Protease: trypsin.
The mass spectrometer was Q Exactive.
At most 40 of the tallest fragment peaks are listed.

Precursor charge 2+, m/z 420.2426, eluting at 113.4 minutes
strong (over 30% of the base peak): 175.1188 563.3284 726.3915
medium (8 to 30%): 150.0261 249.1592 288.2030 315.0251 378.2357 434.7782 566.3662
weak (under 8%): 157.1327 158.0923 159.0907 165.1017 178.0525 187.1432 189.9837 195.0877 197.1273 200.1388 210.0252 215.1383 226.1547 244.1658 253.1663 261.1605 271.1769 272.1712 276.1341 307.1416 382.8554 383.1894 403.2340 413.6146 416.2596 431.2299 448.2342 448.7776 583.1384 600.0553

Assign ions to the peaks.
[(175.12, "y1 +R"), (288.20, "y2 +L"), (416.26, "y4 +AG"), (726.39, "y6 +FY"), (261.16, "b2 +LF"), (158.09, "y1-NH3"), (271.18, "y2-NH3")]

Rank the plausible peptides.
LFYAGLR
Match confidence: 0.98

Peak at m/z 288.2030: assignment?
What appears at m/z 288.2030 is y2, namely the last 2 residues (LR), charge 1+.